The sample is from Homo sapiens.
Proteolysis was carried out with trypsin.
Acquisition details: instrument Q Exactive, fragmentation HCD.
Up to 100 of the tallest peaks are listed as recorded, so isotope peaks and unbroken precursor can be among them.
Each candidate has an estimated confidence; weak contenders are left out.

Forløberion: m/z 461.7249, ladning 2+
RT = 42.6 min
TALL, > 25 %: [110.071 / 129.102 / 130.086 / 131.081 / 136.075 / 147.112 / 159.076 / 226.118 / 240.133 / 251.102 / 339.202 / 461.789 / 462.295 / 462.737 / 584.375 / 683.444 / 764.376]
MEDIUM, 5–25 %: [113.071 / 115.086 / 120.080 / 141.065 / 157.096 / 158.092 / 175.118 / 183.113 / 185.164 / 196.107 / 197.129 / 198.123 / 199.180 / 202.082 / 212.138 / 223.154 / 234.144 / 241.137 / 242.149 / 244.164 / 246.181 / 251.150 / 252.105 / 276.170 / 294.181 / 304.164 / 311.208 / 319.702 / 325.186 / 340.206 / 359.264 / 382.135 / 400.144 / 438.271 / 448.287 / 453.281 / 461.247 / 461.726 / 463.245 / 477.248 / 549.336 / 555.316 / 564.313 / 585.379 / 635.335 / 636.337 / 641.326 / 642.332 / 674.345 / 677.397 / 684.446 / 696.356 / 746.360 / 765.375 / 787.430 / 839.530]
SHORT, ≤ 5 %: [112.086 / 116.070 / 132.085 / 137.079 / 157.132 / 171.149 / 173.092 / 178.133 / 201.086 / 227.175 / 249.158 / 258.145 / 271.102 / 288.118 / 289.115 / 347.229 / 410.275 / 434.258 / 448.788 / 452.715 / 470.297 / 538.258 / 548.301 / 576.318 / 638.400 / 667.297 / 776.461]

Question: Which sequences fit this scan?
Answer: SAESNSISK - 99%

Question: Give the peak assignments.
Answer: y1+ +K at 147.11, y2+ +S at 234.14, y3+ +I at 347.23, y4+ +S at 434.26, y5+ +N at 548.30, y6+ +S at 635.34, y7+ +E at 764.38, b2+ +SA at 159.08, b3+ +E at 288.12, y1-H2O+ at 129.10, y1-NH3+ at 130.09, y7-H2O+ at 746.36, b2-H2O+ at 141.07, a2+ at 131.08, precursor++ at 461.73, SNS-H2O internal at 271.10, SNS internal at 289.12, a2+ iso1 at 132.09, y6+ iso1 at 636.34, y7+ iso1 at 765.38

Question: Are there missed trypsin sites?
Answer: Zero missed sites.

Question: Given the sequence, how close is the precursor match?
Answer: The m/z should be 461.7274 in theory, so the error is -5.5 ppm.

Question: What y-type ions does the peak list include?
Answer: y1, y2, y3, y4, y5, y6 and y7.